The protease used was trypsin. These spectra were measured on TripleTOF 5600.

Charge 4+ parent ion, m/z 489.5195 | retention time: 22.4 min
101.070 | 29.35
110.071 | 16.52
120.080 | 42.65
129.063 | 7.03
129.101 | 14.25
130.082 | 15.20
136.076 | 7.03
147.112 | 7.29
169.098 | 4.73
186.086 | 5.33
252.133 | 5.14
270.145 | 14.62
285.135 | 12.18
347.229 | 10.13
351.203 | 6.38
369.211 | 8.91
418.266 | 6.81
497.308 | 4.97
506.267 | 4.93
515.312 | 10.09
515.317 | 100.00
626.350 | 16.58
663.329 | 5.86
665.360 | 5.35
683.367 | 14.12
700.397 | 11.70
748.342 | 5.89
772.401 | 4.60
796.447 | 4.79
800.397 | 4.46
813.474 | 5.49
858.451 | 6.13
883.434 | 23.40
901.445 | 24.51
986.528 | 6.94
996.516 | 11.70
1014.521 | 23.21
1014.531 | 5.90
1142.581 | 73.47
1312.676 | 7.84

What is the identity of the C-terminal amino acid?
It is lysine (K).

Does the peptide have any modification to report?
No modifications to list.

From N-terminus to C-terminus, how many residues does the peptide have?
17 residues in total.

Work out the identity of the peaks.
y1 +K (147.112) | y3 +TV (347.229) | y4 +A (418.266) | y5 +P (515.317) | y7 +GQ (700.397) | y8 +L (813.474) | b2 +HF (285.135) | b5 +LHQ (663.329) | b6 +H (800.397) | b7 +T (901.445) | b8 +I (1014.531) | b9 +Q (1142.581) | b11 +LG (1312.676) | y1-H2O (129.101) | y5-H2O (497.308) | y6-NH3 (626.350) | y7-NH3 (683.367) | y8-NH3 (796.447) | b7-H2O (883.434) | b8-H2O (996.516) | a6 (772.401) | a8 (986.528) | internal PA (169.098) | internal GQ (186.086) | internal PAT-H2O (252.133) | internal PAT (270.145) | internal PATV (369.211) | imm Q (101.070) | imm H (110.071) | imm F (120.080)

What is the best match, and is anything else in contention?
HFLHQHTIQLGQPATVK 0.99

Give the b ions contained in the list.
b2, b5, b6, b7, b8, b9 and b11.

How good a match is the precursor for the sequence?
Theory gives m/z 489.5207; the error is then -2.5 ppm.

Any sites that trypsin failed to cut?
None.

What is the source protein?
Proteasome subunit beta (E6C27_scaffold82G003360, A0A5A7V9K7), residues 75 to 91.